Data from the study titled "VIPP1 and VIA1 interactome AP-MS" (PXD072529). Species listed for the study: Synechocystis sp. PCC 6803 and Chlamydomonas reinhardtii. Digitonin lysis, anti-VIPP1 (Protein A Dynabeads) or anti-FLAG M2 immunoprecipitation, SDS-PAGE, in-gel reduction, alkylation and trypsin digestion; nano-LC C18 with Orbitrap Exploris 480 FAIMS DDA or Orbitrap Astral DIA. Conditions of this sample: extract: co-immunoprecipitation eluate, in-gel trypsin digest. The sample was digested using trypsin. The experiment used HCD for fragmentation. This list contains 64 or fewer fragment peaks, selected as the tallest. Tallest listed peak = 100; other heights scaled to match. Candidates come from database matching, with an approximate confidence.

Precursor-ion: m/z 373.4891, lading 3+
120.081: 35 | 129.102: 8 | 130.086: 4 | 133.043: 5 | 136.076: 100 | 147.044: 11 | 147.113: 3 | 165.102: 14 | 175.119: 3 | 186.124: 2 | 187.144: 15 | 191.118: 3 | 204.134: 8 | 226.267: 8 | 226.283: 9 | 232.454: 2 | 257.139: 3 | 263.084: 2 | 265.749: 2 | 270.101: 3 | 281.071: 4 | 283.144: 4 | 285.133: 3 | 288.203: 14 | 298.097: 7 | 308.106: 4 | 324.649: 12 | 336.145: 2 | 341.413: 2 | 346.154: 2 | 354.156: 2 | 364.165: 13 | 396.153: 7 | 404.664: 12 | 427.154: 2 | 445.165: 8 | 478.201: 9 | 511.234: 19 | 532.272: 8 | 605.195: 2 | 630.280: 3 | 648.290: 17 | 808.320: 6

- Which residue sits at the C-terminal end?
  Lysine, symbol K.

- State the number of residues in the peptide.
  Its length is 8 residues.

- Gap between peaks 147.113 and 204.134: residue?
  A residue mass of 57.021, that of glycine (G), matches the observed gap of 57.021.

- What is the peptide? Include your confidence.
  1) YFC(cam)HFC(cam)GK (99%)

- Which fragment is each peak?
  147.113 y1+, 204.134 y2+, 364.165 y3+, 511.234 y4+, 648.290 y5+, 324.649 y5++, 808.320 y6+, 404.664 y6++, 478.201 y7++, 129.102 y1-H2O+, 130.086 y1-NH3+, 186.124 y2-H2O+, 346.154 y3-H2O+, 396.153 y6-NH3++, 283.144 a2+, 257.139 int(HF-CO), 270.101 int(C(cam)H-CO), 285.133 int(HF), 298.097 int(C(cam)H), 308.106 int(FC(cam)), 445.165 int(FC(cam)H), 605.195 int(C(cam)HFC(cam)), 120.081 immonium F, 133.043 immonium C(cam), 136.076 immonium Y

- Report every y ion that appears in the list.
  y1, y2, y3, y4, y5, y6 and y7.

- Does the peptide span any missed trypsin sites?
  The peptide contains none.